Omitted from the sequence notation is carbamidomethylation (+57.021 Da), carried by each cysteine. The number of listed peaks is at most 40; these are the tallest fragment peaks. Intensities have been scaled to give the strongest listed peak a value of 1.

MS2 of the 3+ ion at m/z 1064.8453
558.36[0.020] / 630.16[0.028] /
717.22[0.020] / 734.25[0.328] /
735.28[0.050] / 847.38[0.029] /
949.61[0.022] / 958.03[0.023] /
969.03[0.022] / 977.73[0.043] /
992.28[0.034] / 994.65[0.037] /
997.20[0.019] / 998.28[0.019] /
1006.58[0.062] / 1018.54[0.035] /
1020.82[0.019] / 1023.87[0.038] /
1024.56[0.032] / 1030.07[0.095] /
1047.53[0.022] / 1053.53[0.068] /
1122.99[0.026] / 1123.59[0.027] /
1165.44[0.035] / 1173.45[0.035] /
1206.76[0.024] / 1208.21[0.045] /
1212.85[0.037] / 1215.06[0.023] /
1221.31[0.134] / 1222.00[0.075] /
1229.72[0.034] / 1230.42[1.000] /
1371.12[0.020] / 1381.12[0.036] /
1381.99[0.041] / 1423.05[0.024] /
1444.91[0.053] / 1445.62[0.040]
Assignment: SLFSEEAANEEKSAATAEKNHTIPGFQQAS (confidence 90%)
Theoretical neutral mass: 3191.5007 Da; Matched intensity: 62%; Bond coverage: 5 of 29; Organism: Homo sapiens; Order not fixed by the main ion series: S1-A7, A8-N9, E10-T22, P24-Q27, Q28-S30
Explained peaks: y7 734.25 | y8 847.38 | y23++ 1215.06 | b9 949.61 | b23++ 1230.42 | b27++ 1444.91 | b23-H2O++ 1221.31 | b29+++ or y29-H2O+++ 1030.07 | y7 M+1 735.28

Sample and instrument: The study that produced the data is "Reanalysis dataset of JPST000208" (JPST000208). The sample was obtained from Homo sapiens. Sample details: material: cultured cells; health: colorectal cancer; mixed cell lines: SW480 (non-metastatic) and SW620 (metastatic). The digesting enzyme was trypsin. The experiment used LTQ Orbitrap Velos as its mass spectrometer. Fragment tolerance: 0.5 m/z.